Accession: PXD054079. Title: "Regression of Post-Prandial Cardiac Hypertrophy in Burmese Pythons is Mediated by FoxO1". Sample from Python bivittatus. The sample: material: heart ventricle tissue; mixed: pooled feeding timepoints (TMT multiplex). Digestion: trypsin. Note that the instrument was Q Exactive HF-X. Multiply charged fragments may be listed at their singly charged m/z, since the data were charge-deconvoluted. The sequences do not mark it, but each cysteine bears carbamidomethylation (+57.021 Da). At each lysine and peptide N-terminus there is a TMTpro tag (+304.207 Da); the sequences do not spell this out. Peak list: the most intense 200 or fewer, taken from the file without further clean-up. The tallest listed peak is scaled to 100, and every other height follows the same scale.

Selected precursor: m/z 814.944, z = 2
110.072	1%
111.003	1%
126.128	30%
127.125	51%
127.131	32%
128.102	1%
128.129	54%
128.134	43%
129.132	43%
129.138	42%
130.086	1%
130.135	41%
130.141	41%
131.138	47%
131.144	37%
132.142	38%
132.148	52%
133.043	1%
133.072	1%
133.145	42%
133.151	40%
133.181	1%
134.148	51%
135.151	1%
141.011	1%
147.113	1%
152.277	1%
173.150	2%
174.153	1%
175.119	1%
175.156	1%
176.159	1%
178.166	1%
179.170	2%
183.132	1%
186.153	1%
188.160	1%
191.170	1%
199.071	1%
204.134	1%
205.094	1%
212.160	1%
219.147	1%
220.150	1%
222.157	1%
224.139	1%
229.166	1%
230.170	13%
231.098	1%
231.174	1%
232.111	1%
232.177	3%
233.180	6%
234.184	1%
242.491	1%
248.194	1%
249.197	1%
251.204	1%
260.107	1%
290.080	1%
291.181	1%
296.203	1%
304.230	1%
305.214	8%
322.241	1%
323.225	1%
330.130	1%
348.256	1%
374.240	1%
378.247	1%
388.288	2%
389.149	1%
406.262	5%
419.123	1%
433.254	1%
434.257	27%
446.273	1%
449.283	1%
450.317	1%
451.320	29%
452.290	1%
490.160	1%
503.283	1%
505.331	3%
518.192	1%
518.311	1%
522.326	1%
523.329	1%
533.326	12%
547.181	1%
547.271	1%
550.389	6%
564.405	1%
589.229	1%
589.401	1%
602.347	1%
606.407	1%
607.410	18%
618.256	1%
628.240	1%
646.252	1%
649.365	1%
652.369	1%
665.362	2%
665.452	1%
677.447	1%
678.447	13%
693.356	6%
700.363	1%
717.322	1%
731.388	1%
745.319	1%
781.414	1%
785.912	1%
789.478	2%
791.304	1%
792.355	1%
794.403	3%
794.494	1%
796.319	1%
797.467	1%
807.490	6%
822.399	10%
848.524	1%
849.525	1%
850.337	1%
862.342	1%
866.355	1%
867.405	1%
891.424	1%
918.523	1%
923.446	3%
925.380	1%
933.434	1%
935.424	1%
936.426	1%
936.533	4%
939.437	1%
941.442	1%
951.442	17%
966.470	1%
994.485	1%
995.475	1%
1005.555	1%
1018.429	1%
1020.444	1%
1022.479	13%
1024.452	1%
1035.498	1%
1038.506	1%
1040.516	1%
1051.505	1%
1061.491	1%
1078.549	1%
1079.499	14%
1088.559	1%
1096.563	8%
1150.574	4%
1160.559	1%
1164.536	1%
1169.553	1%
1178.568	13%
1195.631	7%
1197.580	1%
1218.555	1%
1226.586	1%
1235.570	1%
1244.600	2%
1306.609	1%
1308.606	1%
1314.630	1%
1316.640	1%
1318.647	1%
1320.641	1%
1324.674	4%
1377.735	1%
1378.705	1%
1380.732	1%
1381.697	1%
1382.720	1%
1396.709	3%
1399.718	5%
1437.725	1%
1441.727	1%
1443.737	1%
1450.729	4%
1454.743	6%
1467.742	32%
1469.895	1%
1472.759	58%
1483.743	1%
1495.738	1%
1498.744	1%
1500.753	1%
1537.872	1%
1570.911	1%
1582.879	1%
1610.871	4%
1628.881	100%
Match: EVCEEAGVK
Assignment confidence: 99%
Mods: only the fixed ones | Intensity explained: 84% | Protein: diphosphoinositol-polyphosphate diphosphatase (NUDT3, A0A9F2R9X8) | Measured neutral mass: 1627.873 Da
Annotation: 126.128 reporter, 127.125 reporter, 127.131 reporter, 128.129 reporter, 128.134 reporter, 129.132 reporter, 129.138 reporter, 130.135 reporter, 130.141 reporter, 131.138 reporter, 131.144 reporter, 132.142 reporter, 132.148 reporter, 133.043 imm. C(cam), 133.145 reporter, 133.151 reporter, 134.148 reporter, 135.151 reporter, 232.111 int. VC-CO, 260.107 int. VC, 290.080 int. CE, 305.214 cleaved tag, 330.130 int. EEA, 389.149 int. VCE, 406.262 a1, 419.123 int. CEE, 434.257 b1, 451.320 y1, 490.160 int. CEEA, 505.331 a2, 518.192 int. VCEE, 533.326 b2, 550.389 y2, 589.401 y3-H2O, 607.410 y3, 665.362 a3, 678.447 y4, 693.356 b3, 789.478 y5-H2O, 794.403 a4, 807.490 y5, 822.399 b4, 918.523 y6-H2O, 923.446 a5, 933.434 b5-H2O, 936.533 y6, 951.442 b5, 994.485 a6, 1022.479 b6, 1051.505 a7, 1061.491 b7-H2O, 1078.549 y7-H2O, 1079.499 b7, 1096.563 y7, 1150.574 a8, 1160.559 b8-H2O, 1178.568 b8, 1195.631 y8, 1628.881 precursor